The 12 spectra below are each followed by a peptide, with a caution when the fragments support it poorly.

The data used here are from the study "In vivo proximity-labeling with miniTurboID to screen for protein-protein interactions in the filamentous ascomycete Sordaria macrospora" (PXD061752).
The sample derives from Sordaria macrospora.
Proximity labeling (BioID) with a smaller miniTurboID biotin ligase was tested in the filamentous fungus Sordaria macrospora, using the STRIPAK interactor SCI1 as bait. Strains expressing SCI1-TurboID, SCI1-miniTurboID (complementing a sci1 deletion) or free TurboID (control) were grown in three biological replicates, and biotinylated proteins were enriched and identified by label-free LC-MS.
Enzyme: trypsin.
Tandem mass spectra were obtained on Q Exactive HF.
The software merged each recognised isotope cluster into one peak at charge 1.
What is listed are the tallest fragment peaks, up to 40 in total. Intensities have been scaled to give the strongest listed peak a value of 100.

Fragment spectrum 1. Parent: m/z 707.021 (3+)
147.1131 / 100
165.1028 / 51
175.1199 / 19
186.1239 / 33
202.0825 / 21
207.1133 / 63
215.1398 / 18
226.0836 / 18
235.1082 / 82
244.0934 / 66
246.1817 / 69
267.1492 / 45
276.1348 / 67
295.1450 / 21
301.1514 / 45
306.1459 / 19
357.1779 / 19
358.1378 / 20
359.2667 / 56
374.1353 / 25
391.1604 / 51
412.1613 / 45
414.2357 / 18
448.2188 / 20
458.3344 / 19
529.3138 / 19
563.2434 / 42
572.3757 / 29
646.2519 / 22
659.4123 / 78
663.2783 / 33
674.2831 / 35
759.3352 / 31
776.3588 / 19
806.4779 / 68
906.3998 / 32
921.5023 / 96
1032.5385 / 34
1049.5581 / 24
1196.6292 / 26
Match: YAANNELFFQDFSNVIVK (confidence 0.99)
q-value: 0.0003
Identified fragments:
y1 +K: 147.1131
y2 +V: 246.1817
y3 +I: 359.2667
y4 +V: 458.3344
y5 +N: 572.3757
y6 +S: 659.4123
y7 +F: 806.4779
y8 +D: 921.5023
y9 +Q: 1049.5581
y10 +F: 1196.6292
b2 +YA: 235.1082
b3 +A: 306.1459
b6 +NNE: 663.2783
b7 +L: 776.3588
y9-NH3: 1032.5385
b6-NH3: 646.2519
b7-NH3: 759.3352
b8-NH3: 906.3998
a2: 207.1133
int SN: 202.0825
int NE-H2O: 226.0836
int NE: 244.0934
int FF-CO: 267.1492
int FQ: 276.1348
int FF: 295.1450
int SNV: 301.1514
int NEL: 357.1779
int NNE: 358.1378
int FQD: 391.1604
int SNVI: 414.2357
int FSNV: 448.2188

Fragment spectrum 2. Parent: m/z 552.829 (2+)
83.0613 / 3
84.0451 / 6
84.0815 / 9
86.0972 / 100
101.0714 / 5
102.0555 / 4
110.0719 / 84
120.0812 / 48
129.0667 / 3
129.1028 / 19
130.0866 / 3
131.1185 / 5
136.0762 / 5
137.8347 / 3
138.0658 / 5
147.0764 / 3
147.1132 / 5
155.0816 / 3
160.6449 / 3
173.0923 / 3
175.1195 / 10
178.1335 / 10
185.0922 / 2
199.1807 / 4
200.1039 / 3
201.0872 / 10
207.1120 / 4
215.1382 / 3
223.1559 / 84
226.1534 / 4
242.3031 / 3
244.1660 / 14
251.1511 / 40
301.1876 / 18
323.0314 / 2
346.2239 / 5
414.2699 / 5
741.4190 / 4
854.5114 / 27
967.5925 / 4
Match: HIINNVLGPK (confidence 0.99)
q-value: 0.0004
Identified fragments:
y1 +K: 147.1132
y2 +P: 244.1660
y3 +G: 301.1876
y4 +L: 414.2699
y8: 854.5114
y9 +I: 967.5925
b2 +HI: 251.1511
y1-H2O: 129.1028
y1-NH3: 130.0866
y2-H2O: 226.1534
b3-H2O: 346.2239
a2: 223.1559
int GP: 155.0816
immonium K-NH3: 84.0815
immonium L/I: 86.0972
immonium H: 110.0719

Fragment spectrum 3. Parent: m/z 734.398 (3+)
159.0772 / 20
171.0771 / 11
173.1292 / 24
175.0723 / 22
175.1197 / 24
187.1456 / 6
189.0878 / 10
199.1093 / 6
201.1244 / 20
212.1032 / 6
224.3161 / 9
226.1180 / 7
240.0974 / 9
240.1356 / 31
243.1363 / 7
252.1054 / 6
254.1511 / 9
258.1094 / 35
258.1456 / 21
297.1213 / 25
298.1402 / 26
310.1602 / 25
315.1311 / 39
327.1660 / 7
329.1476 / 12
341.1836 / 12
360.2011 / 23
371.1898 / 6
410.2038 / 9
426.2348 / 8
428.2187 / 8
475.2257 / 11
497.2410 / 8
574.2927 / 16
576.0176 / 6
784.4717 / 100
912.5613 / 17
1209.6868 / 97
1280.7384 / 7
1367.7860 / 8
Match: SSTGLSISTSAPAEKPTLIGQR (confidence 0.90)
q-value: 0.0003
Identified fragments:
y1 +R: 175.1197
y3 +GQ: 360.2011
y7: 784.4717
y8 +K: 912.5613
y12: 1280.7384
b2 +SS: 175.0723
b3-H2O: 258.1094
b4-H2O: 315.1311
b5-H2O: 428.2187
int TG: 159.0772
int ST-H2O: 171.0771
int LS-CO: 173.1292
int ST: 189.0878
int PT: 199.1093
int LS: 201.1244
int APA: 240.1356
int EK: 258.1456
int PAE: 298.1402
int SAPA: 327.1660
int PAEK: 426.2348

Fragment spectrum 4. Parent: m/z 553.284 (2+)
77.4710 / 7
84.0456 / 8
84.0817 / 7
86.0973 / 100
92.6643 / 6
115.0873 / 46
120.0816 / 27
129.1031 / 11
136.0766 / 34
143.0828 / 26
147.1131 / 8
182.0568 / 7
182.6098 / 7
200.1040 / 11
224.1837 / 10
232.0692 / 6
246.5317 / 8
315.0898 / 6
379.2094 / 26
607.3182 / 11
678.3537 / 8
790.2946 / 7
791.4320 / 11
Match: AAGDLALDFGR (confidence 0.99)
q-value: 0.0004
Identified fragments:
y3 +FGR: 379.2094
y5 +LD: 607.3182
y6 +A: 678.3537
y7 +L: 791.4320
b2 +AA: 143.0828
b3 +G: 200.1040
a2: 115.0873
immonium L/I: 86.0973
immonium F: 120.0816

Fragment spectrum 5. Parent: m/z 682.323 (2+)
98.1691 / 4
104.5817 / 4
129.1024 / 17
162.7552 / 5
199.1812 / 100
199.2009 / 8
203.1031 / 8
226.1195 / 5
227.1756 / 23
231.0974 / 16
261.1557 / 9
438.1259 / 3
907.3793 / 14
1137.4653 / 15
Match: IITEADEEAMNK (confidence 0.90)
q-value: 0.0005
Identified fragments:
y2 +NK: 261.1557
y8: 907.3793
y10 +TE: 1137.4653
b2 +II: 227.1756
y1-H2O: 129.1024
a2: 199.1812
int TE-CO: 203.1031
int TE: 231.0974

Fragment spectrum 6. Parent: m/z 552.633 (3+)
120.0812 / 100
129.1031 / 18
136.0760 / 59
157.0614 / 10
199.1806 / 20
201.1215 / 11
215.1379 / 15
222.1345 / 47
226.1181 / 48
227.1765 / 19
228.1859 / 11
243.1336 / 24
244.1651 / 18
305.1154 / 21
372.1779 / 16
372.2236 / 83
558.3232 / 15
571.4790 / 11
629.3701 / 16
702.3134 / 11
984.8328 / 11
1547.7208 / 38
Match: EIVEEAERRTAQPK (confidence 0.90)
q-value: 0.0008
Identified fragments:
y2 +PK: 244.1651
y3 +Q: 372.2236
y4²⁺ +A: 222.1345
b2 +EI: 243.1336
y1-H2O: 129.1031
a2: 215.1379

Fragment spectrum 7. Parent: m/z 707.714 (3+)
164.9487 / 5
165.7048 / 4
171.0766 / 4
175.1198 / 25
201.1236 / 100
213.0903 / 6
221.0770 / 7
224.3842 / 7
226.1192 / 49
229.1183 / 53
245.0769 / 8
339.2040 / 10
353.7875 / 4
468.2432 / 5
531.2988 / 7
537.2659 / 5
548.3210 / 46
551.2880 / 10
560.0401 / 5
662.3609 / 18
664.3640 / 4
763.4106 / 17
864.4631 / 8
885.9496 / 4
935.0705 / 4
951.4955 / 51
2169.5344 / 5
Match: DLFPQIETLISTTNPYIR (confidence 0.90)
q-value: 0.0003
Identified fragments:
y1 +R: 175.1198
y4 +PYI: 548.3210
y5 +N: 662.3609
y6 +T: 763.4106
y7 +T: 864.4631
y8 +S: 951.4955
b2 +DL: 229.1183
y4-NH3: 531.2988
a2: 201.1236
int PQ: 226.1192
int PQI: 339.2040
int PQIE: 468.2432

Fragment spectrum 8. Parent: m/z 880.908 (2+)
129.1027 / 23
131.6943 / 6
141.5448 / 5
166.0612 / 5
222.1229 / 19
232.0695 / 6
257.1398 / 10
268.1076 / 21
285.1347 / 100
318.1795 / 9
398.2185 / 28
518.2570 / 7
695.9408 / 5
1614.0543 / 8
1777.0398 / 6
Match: FHIEEEGKGTDAEGNK (confidence 0.90)
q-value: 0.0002
Identified fragments:
y3 +GNK: 318.1795
y5 +AE: 518.2570
b2 +FH: 285.1347
b3 +I: 398.2185
y1-H2O: 129.1027
a2: 257.1398

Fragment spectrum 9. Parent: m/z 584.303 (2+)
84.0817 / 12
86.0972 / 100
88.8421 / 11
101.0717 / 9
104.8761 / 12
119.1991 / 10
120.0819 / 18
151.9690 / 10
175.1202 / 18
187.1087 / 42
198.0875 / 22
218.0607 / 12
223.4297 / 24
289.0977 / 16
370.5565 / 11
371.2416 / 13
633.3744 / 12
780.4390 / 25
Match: GC(cam)AVFYVPVR (confidence 0.99)
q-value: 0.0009
Identified fragments:
y1 +R: 175.1202
y3 +PV: 371.2416
y5 +YV: 633.3744
y6 +F: 780.4390
b2 +GC(cam): 218.0607
b3 +A: 289.0977
immonium F: 120.0819

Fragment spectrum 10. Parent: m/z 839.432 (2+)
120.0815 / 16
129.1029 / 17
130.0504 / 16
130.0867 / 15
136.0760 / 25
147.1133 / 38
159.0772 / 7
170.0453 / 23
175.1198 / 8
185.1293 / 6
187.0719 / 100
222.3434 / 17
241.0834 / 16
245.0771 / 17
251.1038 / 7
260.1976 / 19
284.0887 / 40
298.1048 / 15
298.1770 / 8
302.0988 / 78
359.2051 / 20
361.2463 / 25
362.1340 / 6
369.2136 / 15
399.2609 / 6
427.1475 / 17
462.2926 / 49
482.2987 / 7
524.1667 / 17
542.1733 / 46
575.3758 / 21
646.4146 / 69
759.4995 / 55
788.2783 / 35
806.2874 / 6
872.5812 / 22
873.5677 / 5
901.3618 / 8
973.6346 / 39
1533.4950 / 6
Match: (pyro)-QEGEDYTLLAITTLK (confidence 0.99)
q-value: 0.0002
Identified fragments:
y1 +K: 147.1133
y2 +L: 260.1976
y3 +T: 361.2463
y4 +T: 462.2926
y5 +I: 575.3758
y6 +A: 646.4146
y7 +L: 759.4995
y8 +L: 872.5812
y9 +T: 973.6346
b2 +(pyro)-QE: 241.0834
b3 +G: 298.1048
b4 +E: 427.1475
b5 +D: 542.1733
b7 +YT: 806.2874
y1-H2O: 129.1029
y1-NH3: 130.0867
b5-H2O: 524.1667
b7-H2O: 788.2783
b8-H2O: 901.3618
int EG-CO: 159.0772
int LA: 185.1293
int EG: 187.0719
int ED: 245.0771
int GED-H2O: 284.0887
int GED: 302.0988
int TLLA: 399.2609
immonium Y: 136.0760

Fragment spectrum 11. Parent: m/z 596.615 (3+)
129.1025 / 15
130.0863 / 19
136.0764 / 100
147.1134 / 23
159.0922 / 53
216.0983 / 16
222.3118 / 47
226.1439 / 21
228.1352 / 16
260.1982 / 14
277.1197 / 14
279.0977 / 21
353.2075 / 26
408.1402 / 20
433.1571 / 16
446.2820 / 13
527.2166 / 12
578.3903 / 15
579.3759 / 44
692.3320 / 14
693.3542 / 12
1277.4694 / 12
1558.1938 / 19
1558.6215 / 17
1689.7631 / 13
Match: YDEFVSQVQMDWIK (confidence 0.90)
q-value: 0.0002
Identified fragments:
y1 +K: 147.1134
y2 +I: 260.1982
y3 +W: 446.2820
b2 +YD: 279.0977
b3 +E: 408.1402
y1-H2O: 129.1025
y1-NH3: 130.0863
int SQ: 216.0983
int QV: 228.1352
int EF: 277.1197
int MDW: 433.1571
immonium Y: 136.0764
immonium W: 159.0922

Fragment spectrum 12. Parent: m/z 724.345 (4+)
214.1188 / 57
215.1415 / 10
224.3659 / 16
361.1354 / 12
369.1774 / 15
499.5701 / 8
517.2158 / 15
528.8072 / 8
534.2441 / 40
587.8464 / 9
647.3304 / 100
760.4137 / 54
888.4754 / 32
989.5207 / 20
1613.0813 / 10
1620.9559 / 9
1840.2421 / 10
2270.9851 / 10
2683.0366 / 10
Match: SYLIYMFGISSDAVGESNEALLEEEK (confidence 0.60)
Identified fragments:
y4: 534.2441
y5 +L: 647.3304
y6 +L: 760.4137
y4-NH3: 517.2158
int SSDA: 361.1354